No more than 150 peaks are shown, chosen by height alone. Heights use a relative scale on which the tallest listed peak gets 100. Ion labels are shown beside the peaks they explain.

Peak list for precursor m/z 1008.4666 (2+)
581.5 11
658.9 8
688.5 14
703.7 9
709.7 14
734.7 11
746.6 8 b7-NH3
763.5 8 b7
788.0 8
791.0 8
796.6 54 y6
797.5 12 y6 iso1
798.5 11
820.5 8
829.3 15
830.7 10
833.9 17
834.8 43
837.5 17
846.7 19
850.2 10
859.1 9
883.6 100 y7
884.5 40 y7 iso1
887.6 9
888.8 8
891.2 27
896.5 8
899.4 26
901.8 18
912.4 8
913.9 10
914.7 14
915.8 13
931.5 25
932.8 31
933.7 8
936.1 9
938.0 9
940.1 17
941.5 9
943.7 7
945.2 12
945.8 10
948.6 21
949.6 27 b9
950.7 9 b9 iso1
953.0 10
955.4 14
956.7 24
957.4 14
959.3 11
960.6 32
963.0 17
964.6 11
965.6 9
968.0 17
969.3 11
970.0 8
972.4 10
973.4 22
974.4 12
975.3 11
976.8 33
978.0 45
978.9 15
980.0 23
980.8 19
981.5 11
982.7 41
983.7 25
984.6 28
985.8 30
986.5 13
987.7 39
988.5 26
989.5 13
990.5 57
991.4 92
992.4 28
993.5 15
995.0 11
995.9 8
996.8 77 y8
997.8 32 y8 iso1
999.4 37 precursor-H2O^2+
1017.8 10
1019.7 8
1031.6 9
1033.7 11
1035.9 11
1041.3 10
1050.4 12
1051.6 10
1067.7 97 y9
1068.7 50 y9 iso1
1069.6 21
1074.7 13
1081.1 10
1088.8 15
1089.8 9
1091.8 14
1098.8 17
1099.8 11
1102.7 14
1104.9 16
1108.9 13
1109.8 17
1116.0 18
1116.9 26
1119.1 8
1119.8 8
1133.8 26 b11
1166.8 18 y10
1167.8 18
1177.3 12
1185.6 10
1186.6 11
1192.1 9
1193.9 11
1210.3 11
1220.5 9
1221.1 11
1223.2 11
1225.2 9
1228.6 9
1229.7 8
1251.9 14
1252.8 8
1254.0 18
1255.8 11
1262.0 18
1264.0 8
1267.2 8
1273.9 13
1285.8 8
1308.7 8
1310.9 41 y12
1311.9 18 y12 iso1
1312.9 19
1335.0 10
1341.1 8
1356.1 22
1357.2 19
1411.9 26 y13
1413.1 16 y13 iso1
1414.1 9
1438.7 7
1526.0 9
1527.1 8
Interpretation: LTEFNTGSVALSSEEM[Oxidation]ER 0.99
Modifications: oxidation on M16
Molecular formula: C83H134N22O34S
Calculated mass: 2014.9154 Da
Cleavages seen: 8 of 17
Observed mass: 2014.919 Da
Residues whose order the peaks leave open: L1-N5, S13-R18

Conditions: The sample comes from Selaginella moellendorffii. Sample details: run type: fraction series; material: green tissue; extract: native protein extract, size exclusion chromatography; fraction: SEC fraction 23. Protein digestion was performed with trypsin. Recorded on Orbitrap Fusion Lumos. Fragments were measured at unit resolution, so match them within 0.5 m/z.